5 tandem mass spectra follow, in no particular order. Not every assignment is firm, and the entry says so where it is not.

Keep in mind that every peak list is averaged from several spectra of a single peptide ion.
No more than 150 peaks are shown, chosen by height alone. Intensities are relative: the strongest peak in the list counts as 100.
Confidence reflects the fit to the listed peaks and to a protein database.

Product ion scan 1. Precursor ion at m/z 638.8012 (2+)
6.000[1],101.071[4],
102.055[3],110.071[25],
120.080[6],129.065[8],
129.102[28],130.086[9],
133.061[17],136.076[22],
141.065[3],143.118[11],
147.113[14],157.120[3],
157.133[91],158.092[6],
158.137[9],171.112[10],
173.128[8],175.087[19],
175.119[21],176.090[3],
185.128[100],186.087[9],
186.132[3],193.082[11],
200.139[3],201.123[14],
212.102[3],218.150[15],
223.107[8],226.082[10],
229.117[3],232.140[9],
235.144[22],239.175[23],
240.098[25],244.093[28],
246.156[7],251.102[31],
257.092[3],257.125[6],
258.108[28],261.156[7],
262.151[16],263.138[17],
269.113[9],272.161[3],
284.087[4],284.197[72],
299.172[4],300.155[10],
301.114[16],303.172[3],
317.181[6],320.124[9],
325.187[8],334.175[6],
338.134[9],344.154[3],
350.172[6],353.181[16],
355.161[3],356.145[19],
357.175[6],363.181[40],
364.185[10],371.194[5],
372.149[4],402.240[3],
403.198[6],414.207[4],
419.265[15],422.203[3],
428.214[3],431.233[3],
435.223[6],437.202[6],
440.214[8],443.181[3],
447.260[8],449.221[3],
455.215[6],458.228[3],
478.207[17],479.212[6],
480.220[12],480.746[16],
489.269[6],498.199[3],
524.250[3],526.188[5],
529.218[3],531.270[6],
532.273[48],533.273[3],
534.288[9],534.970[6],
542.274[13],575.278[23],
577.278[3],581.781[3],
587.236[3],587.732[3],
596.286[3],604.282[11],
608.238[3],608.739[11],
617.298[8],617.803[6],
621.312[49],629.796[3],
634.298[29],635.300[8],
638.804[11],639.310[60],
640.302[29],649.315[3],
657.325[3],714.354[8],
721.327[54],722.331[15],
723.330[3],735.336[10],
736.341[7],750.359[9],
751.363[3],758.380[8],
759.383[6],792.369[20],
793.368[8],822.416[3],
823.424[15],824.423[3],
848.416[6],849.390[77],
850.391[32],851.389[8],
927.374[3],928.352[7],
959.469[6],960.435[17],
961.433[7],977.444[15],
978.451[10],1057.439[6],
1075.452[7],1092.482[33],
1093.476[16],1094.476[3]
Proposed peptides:
* AIDQGASGVDMGR: 99%
Modifications: none
Annotated peaks: 101.071 imm Q | 157.133 a2 | 158.092 y1-NH3 | 158.137 a2 13C | 175.119 y1 | 185.128 b2 | 186.132 b2 13C | 232.140 y2 | 257.125 internal QGA | 272.161 a3 | 300.155 b3 | 301.114 internal DQG | 344.154 internal QGAS | 357.175 internal IDQ | 363.181 y3 | 364.185 y3 13C | 372.149 internal DQGA | 428.214 b4 | 478.207 y4 | 479.212 y4 13C | 480.220 y10-H2O(2+) | 577.278 y5 | 629.796 precursor-H2O(2+) | 634.298 y6 | 635.300 y6 13C | 638.804 precursor(2+) | 721.327 y7 | 722.331 y7 13C | 723.330 y7 13C2 | 792.369 y8 | 793.368 y8 13C | 849.390 y9 | 850.391 y9 13C | 851.389 y9 13C2 | 977.444 y10 | 978.451 y10 13C | 1075.452 y11-NH3 | 1092.482 y11 | 1093.476 y11 13C | 1094.476 y11 13C2

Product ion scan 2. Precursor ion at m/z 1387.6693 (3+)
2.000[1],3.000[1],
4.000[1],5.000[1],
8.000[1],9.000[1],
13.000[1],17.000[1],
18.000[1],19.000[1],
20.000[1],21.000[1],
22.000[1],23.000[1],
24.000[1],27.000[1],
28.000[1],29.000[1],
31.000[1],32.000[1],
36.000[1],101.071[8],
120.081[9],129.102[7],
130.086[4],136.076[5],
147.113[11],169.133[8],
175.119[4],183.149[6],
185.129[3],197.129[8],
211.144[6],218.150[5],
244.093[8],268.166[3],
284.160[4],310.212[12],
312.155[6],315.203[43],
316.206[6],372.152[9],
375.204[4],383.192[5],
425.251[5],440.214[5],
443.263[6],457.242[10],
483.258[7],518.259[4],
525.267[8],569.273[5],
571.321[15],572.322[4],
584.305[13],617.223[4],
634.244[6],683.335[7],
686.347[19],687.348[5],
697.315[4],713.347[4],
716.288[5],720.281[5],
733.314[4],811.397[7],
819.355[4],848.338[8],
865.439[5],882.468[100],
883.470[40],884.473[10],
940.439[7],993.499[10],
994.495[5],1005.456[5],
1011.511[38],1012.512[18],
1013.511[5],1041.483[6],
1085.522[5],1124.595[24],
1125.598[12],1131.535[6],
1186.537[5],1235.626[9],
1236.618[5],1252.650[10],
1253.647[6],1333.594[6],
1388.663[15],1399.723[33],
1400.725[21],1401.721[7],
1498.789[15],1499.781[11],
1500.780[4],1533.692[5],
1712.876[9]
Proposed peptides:
* ADAAPVSAQETYEQAAIQFDDQVDVVFQLEPVDQQPAK: 99%
Modifications: none
Annotated peaks: 101.071 imm Q | 120.081 imm F | 129.102 y1-H2O | 130.086 y1-NH3 | 136.076 imm Y | 147.113 y1 | 169.133 internal PV-CO | 185.129 internal AI | 197.129 internal PV | 218.150 y2 | 244.093 internal DQ | 268.166 internal APV | 284.160 internal PVS | 312.155 internal PVD | 315.203 y3 | 316.206 y3 13C | 372.152 internal DQQ | 375.204 internal VFQ | 425.251 y4-H2O | 440.214 internal PVDQ | 443.263 y4 | 483.258 internal PVSAQ | 518.259 internal FQLE | 525.267 b6 | 571.321 y5 | 572.322 y5 13C | 683.335 b8 | 686.347 y6 | 687.348 y6 13C | 811.397 b9 | 865.439 y8-NH3 | 882.468 y8 | 883.470 y8 13C | 884.473 y8 13C2 | 940.439 b10 | 993.499 y9-H2O | 994.495 y9-H2O 13C | 1011.511 y9 | 1012.512 y9 13C | 1013.511 y9 13C2 | 1041.483 b11 | 1124.595 y10 | 1125.598 y10 13C | 1186.537 b12-H2O | 1235.626 y11-NH3 | 1236.618 y11-NH3 13C | 1252.650 y11 | 1253.647 y11 13C | 1333.594 b13 | 1399.723 y12 | 1400.725 y12 13C | 1401.721 y12 13C2 | 1498.789 y13 | 1499.781 y13 13C | 1500.780 y13 13C2 | 1712.876 y15

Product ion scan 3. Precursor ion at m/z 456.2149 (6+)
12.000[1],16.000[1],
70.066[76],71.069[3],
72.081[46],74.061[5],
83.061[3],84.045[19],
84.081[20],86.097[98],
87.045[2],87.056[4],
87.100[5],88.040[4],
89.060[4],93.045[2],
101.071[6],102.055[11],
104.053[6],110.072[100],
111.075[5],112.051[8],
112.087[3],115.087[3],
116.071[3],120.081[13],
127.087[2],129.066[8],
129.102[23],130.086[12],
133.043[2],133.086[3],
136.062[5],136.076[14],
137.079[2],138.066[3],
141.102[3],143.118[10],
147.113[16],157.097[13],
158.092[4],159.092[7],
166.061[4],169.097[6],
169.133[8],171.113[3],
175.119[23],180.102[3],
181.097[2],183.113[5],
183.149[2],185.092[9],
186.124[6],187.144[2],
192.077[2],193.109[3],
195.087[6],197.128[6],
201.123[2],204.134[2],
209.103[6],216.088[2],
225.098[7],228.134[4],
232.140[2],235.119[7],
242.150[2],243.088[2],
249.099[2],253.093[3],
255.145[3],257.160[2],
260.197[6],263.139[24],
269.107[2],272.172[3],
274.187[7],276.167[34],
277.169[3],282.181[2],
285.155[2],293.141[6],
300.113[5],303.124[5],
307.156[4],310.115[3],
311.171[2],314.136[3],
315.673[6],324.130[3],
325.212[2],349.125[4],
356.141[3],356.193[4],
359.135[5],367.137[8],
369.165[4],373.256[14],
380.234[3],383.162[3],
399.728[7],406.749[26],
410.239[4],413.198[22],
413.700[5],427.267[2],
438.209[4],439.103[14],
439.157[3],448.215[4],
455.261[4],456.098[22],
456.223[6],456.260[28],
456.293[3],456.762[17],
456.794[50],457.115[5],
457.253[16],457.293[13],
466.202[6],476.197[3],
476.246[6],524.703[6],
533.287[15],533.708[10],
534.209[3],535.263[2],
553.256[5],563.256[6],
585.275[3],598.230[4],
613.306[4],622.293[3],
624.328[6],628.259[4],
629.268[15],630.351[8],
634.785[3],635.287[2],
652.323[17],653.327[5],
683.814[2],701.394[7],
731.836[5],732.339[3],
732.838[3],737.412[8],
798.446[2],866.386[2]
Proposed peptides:
* AGLNVLM[Oxidation]TDAHMPPHQHGSHHGDTR: 50%
* AGLNVLMTDAHM[Oxidation]PPHQHGSHHGDTR: 40%
The fragments leave the site open.
Annotated peaks for the leading candidate: 70.066 imm P | 71.069 imm P 13C | 72.081 imm V | 74.061 imm T | 84.045 imm Q-NH3 | 86.097 imm L/I | 87.056 imm N | 87.100 imm L/I 13C | 88.040 imm D | 101.071 a2 | 104.053 imm M | 110.072 imm H | 111.075 imm H 13C | 112.087 imm R-NH3 | 129.066 b2 | 143.118 internal GL-CO | 158.092 y1-NH3 | 171.113 internal GL | 175.119 y1 | 195.087 internal HG | 209.103 internal AH | 225.098 internal SH | 228.134 internal LN | 235.119 internal PH | 242.150 b3 | 269.107 internal HM | 276.167 y2 | 277.169 y2 13C | 285.155 internal GLN | 293.141 y5(2+) | 310.115 internal HGD | 324.130 internal DAH | 356.193 b4 | 448.215 y4 | 585.275 y5 | 634.785 y11(2+) | 635.287 y11(2+) 13C | 683.814 precursor(4+) | 731.836 y13(2+) | 732.339 y13(2+) 13C | 732.838 y13(2+) 13C2 | 866.386 y8

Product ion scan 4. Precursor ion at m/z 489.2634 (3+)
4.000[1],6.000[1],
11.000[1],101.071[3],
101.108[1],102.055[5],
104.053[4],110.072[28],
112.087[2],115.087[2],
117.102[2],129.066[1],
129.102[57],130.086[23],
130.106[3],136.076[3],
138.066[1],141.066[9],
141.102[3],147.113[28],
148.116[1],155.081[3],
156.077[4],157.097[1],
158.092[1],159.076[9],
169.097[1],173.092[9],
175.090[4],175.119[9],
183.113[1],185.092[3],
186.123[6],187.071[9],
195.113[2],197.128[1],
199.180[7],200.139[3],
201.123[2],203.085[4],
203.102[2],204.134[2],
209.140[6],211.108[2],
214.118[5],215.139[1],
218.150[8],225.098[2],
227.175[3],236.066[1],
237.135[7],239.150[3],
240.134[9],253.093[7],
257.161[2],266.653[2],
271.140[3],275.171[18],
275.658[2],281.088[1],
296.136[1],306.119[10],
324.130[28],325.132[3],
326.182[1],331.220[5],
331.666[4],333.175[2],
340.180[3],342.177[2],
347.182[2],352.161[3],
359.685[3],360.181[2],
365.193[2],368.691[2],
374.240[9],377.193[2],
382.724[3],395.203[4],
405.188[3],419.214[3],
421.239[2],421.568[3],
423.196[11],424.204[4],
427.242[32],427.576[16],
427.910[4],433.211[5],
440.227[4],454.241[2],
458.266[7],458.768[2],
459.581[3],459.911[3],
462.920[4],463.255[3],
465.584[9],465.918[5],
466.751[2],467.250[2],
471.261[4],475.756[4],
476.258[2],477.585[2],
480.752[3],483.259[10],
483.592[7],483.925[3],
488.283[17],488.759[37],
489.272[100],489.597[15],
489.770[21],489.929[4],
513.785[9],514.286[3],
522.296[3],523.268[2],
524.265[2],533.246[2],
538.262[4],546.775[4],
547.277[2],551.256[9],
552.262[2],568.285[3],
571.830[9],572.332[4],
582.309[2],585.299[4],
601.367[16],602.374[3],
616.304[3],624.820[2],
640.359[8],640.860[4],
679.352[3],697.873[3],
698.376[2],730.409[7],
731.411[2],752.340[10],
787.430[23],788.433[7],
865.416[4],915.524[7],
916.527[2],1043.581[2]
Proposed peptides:
* ADHVQKGEINVGAK: 99%
Modifications: none
Annotated peaks: 101.071 imm Q | 101.108 imm K | 102.055 imm E | 110.072 imm H | 129.066 internal GA | 129.102 y1-H2O | 130.086 y1-NH3 | 130.106 y1-H2O 13C | 147.113 y1 | 148.116 y1 13C | 157.097 internal VG | 159.076 a2 | 186.123 internal KG | 187.071 b2 | 200.139 y2-H2O | 201.123 y2-NH3 | 209.140 internal HV-CO | 214.118 internal NV | 218.150 y2 | 225.098 internal DH-CO | 237.135 internal HV | 253.093 internal DH | 257.161 y3-H2O | 271.140 internal NVG | 275.171 y3 | 296.136 a3 | 306.119 b3-H2O | 324.130 b3 | 325.132 b3 13C | 331.666 b6-NH3(2+) | 340.180 b6(2+) | 342.177 internal NVGA | 352.161 internal DHV | 359.685 b7-H2O(2+) | 360.181 b7-NH3(2+) | 365.193 internal HVQ | 368.691 b7(2+) | 374.240 y4 | 395.203 a4 | 405.188 b4-H2O | 423.196 b4 | 424.204 b4 13C | 427.242 y12(3+) | 427.576 y12(3+) 13C | 427.910 y12(3+) 13C2 | 433.211 b8(2+) | 458.266 y9(2+) | 458.768 y9(2+) 13C | 465.584 y13(3+) | 465.918 y13(3+) 13C | 471.261 y5-NH3 | 480.752 b9-H2O(2+) | 483.259 precursor-H2O(3+) | 483.592 precursor-H2O(3+) 13C | 483.925 precursor-H2O(3+) 13C2 | 513.785 y10-NH3(2+) | 514.286 y10-NH3(2+) 13C | 522.296 y10(2+) | 523.268 a5 | 533.246 b5-H2O | 538.262 b10-NH3(2+) | 546.775 b10(2+) | 547.277 b10(2+) 13C | 551.256 b5 | 552.262 b5 13C | 571.830 y11(2+) | 572.332 y11(2+) 13C | 601.367 y6 | 602.374 y6 13C | 616.304 b12-NH3(2+) | 624.820 b12(2+) | 640.359 y12(2+) | 640.860 y12(2+) 13C | 679.352 b6 | 697.873 y13(2+) | 698.376 y13(2+) 13C | 730.409 y7 | 731.411 y7 13C | 787.430 y8 | 788.433 y8 13C | 865.416 b8 | 915.524 y9 | 916.527 y9 13C | 1043.581 y10

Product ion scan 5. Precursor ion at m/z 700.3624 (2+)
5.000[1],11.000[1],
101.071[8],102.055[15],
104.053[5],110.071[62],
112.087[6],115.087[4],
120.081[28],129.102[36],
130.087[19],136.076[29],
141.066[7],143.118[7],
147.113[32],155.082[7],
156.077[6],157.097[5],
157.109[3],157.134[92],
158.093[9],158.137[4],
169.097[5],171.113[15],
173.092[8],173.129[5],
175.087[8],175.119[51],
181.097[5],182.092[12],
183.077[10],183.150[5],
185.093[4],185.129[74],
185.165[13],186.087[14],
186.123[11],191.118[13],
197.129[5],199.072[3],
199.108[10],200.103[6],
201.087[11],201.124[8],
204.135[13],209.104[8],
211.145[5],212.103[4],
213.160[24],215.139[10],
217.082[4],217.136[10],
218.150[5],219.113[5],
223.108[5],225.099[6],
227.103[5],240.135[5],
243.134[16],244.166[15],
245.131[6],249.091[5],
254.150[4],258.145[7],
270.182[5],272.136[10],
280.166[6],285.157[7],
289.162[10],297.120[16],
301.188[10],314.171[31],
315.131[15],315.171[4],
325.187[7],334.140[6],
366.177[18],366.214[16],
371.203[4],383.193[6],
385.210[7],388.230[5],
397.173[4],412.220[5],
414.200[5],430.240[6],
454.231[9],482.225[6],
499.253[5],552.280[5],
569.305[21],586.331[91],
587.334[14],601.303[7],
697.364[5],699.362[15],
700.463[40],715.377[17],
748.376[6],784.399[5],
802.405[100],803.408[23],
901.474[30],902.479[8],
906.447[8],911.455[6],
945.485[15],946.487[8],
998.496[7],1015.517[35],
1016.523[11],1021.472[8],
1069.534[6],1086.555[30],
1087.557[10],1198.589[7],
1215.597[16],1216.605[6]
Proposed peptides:
* ALEANVSEPTVNR: 99%
Modifications: none
Annotated peaks: 102.055 imm E | 112.087 imm R-NH3 | 157.109 y1-H2O | 157.134 a2 | 158.093 y1-NH3 | 158.137 a2 13C | 171.113 internal PT-CO | 173.092 internal EA-CO | 173.129 internal TV-CO | 175.119 y1 | 181.097 internal PT-H2O | 183.077 internal EA-H2O | 185.129 b2 | 186.087 internal AN | 199.072 internal SE-H2O | 199.108 internal PT | 201.087 internal EA | 201.124 internal TV | 215.139 internal LE-CO | 217.082 internal SE | 227.103 internal EP | 243.134 internal LE | 272.136 y2-NH3 | 285.157 internal ANV | 289.162 y2 | 297.120 internal EAN-H2O | 314.171 b3 | 315.131 internal EAN | 315.171 internal TVN | 371.203 y3-NH3 | 385.210 b4 | 388.230 y3 | 412.220 internal PTVN | 414.200 internal EANV | 482.225 b5-NH3 | 499.253 b5 | 569.305 y5-NH3 | 586.331 y5 | 587.334 y5 13C | 697.364 y6-H2O | 715.377 y6 | 784.399 y7-H2O | 802.405 y7 | 803.408 y7 13C | 901.474 y8 | 902.479 y8 13C | 911.455 b9 | 998.496 y9-NH3 | 1015.517 y9 | 1016.523 y9 13C | 1069.534 y10-NH3 | 1086.555 y10 | 1087.557 y10 13C | 1215.597 y11 | 1216.605 y11 13C

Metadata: Sample source (organism): Escherichia coli. These are HCD spectra.